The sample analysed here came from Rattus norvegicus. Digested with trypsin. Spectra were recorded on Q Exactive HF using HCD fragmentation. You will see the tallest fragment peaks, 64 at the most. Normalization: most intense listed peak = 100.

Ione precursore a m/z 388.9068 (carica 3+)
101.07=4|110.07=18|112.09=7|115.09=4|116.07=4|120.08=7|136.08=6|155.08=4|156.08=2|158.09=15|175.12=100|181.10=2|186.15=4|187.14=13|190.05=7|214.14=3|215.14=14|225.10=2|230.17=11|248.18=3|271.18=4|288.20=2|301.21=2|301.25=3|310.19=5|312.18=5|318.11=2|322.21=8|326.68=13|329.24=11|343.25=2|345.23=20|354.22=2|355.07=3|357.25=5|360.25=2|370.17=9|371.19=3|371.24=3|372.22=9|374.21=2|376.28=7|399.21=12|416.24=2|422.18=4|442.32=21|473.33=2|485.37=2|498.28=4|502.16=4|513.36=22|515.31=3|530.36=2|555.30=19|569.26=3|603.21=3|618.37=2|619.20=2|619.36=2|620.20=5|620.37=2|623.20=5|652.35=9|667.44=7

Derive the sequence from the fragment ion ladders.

Given a precursor m/z of 388.9068 and a charge of 3+, the neutral mass equals 1163.699 Da.

y ladder as read from the C-terminus, with water plus a proton (19.018) as the base:
y1 175.12: +156.10 = R
y2 312.18: +137.06 = H
y3 399.21: +87.03 = S
y4 498.28: +99.07 = V
y5 555.30: +57.02 = G
y6 652.35: +97.05 = P
From the end of the y ladder to the whole peptide (MH+): 512.36 = a gap (residues unknown)

b ions read from the N-terminal end; the starting point is a proton (1.007):
b1 329.24: +328.23 = V with the terminal +229.16
b2 442.32: +113.08 = L/I
b3 513.36: +71.04 = A
b5 667.44: +154.08 = maybe G + P; order not shown

The peptide in the match is [TMT6plex]-VLAPGVSHR, at 1163.698 Da by calculation. The masses do not tell L from I, so that choice is not read from the ladders.

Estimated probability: 99%
Peaks accounted for:
ion	m/z
y1	175.12
y2	312.18
y3	399.21
y4	498.28
y5	555.30
y6	652.35
y6^2	326.68
b1	329.24
b2	442.32
b3	513.36
b5	667.44
y1-17	158.09
a1	301.25
a3	485.37
PG internal	155.08
SH internal	225.10
H immonium	110.07
R-17 immonium	112.09
whole tag	230.17